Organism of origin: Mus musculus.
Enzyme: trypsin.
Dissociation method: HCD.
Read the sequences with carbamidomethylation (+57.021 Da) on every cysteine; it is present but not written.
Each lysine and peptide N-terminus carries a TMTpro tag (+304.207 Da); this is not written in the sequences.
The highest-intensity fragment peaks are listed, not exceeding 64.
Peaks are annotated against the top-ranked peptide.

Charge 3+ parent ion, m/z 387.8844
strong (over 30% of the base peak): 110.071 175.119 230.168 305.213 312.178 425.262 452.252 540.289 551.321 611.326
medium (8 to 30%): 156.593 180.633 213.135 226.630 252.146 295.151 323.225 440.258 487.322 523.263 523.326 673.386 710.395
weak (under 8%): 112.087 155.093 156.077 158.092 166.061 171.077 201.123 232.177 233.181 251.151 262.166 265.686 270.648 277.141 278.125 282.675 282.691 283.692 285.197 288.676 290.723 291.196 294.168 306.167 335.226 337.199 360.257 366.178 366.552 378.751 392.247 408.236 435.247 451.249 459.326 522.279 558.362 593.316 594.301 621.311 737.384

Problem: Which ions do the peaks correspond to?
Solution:
Imm-H	110.071
Imm-R-NH3	112.087
y2++	156.593
y1-NH3	158.092
y1	175.119
y3++	213.135
int(IH)	251.151
y4++	270.648
y2-H2O	294.168
y2-NH3	295.151
tag ion	305.213
y5++	306.167
y2	312.178
int(DIH)	366.178
precursor-CH4SO+++	366.552
y3-NH3	408.236
y3	425.262
b1	452.252
b2-CH4SO	487.322
y4-H2O	522.279
y4-NH3	523.263
a2	523.326
y4	540.289
b2	551.321
y5-H2O	593.316
y5-NH3	594.301
y5	611.326
b4-CH4SO	673.386
y6	710.395
b4	737.384

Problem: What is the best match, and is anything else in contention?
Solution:
  M[Oxidation]VADIHR | 99%

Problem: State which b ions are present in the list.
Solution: b1, b2 and b4.

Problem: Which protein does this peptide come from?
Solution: Fructose-1,6-bisphosphatase 1 (Fbp1, Q9QXD6), residues 249 to 255.